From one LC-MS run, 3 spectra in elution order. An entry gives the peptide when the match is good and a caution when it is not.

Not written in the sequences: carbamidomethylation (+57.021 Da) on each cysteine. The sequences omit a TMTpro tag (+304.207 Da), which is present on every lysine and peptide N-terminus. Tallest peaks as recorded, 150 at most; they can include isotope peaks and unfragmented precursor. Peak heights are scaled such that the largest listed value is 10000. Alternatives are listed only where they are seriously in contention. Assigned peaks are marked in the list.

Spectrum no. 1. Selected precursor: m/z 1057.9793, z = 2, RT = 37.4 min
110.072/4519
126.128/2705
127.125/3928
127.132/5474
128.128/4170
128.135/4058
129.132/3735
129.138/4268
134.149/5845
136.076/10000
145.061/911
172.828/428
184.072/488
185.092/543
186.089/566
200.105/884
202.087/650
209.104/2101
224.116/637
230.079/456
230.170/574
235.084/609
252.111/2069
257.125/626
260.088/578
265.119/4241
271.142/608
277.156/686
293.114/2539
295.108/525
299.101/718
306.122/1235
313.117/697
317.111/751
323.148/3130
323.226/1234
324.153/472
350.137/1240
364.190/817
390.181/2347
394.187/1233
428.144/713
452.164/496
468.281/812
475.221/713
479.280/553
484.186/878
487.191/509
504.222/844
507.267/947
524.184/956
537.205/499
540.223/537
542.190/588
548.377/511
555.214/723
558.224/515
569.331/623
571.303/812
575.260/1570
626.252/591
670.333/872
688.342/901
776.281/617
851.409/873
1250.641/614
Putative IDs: unknown
Observed mass: 2113.944 Da

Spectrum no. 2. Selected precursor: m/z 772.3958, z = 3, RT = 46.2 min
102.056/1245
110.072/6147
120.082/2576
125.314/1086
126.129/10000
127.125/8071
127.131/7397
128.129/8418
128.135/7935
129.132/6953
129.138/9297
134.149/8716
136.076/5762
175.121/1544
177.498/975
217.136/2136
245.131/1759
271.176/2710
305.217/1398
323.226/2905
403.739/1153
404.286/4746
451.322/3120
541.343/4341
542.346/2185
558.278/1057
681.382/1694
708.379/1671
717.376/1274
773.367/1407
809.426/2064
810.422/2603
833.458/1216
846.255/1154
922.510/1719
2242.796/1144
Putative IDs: no confident match
Observed mass: 2314.166 Da

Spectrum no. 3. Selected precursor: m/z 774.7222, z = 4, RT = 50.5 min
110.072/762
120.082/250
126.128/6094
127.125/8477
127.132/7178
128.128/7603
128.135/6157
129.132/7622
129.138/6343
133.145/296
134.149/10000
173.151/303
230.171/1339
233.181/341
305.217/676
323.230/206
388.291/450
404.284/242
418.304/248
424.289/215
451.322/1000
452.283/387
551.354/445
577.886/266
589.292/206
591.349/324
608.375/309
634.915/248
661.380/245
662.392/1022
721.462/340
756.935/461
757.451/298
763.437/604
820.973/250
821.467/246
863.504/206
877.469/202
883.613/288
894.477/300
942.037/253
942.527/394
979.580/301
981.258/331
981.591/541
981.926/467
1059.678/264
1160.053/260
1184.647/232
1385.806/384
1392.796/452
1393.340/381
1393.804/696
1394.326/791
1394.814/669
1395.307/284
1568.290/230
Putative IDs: unassigned
Observed mass: 3094.860 Da

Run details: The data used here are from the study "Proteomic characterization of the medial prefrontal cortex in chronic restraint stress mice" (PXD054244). Sample organism: Mus musculus. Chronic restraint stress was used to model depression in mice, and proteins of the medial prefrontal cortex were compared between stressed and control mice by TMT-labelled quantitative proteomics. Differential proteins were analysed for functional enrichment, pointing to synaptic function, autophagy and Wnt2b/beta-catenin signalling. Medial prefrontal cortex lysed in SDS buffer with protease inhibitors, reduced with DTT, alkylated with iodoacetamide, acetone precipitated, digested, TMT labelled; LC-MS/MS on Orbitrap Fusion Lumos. The digestion used trypsin. These spectra were measured on Orbitrap Fusion Lumos.